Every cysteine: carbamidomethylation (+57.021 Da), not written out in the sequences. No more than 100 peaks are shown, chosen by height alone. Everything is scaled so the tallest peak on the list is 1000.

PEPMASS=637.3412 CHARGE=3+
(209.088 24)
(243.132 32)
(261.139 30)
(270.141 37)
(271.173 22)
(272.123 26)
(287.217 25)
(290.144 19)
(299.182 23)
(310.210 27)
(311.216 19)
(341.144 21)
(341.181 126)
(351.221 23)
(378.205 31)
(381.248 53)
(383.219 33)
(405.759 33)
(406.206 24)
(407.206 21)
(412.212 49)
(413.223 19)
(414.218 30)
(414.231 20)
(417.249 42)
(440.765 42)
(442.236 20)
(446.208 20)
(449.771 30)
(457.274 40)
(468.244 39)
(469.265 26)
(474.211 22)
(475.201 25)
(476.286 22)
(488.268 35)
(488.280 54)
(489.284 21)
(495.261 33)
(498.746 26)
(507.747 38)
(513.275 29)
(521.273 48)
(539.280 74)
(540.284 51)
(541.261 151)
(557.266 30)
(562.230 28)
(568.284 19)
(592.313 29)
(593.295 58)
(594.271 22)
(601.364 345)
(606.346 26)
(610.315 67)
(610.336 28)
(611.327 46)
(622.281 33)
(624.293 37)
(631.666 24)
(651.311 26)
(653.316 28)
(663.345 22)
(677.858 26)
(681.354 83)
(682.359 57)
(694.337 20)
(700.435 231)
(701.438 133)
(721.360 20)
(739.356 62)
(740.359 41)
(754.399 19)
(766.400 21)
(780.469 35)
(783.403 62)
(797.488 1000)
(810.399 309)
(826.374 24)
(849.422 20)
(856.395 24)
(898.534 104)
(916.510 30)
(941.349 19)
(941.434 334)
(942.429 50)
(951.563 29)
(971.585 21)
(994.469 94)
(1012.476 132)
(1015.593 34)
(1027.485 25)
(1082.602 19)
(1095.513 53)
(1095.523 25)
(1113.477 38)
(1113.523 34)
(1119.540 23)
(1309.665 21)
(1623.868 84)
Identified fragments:
243.13: EL internal
270.14: b3
271.17: y2-NH3
272.12: AAE internal
310.21: PVL internal
341.18: PTAA internal
381.25: PVLA internal
417.25: y3
440.77: y8-H2O++
449.77: y8++
468.24: b5
476.29: y9-H2O++
488.28: y4
489.28: y4 M+1
521.27: b6-H2O
539.28: b6
540.28: b6 M+1
541.26: PTAAAE internal
592.31: b7-H2O
601.36: y5
610.32: b7
631.67: precursor-NH3+++
663.35: b8-H2O
677.86: y13-NH3++
681.35: b8
682.36: b8 M+1
700.44: y6
701.44: y6 M+1
780.47: y7-NH3
797.49: y7
810.40: b9
898.53: y8
941.43: b10
951.56: y9-H2O
994.47: b11-H2O
1012.48: b11
1082.60: y10-H2O
1095.51: b12-H2O
1113.52: b12
Peptide: APTPTAAAEMATPVLAELR
Est. probability: 99%
Chemical formula: C83H140N22O27S | Explained intensity: 69% | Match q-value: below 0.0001 | Protein's organism: Caulobacter vibrioides | Neutral mass: 1909.002 Da | Order taken from the database: A1-T3, P4-T5, E17-R19

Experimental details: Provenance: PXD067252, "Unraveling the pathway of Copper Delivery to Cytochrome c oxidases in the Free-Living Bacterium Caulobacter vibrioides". The biological material was derived from Caulobacter vibrioides NA1000. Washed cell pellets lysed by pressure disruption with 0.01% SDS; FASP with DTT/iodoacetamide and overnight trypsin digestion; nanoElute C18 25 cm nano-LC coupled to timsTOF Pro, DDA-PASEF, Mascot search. Experimental condition: strain: NA1000; material: whole cells. Protease: trypsin. Measurements were performed with timsTOF Pro as the instrument.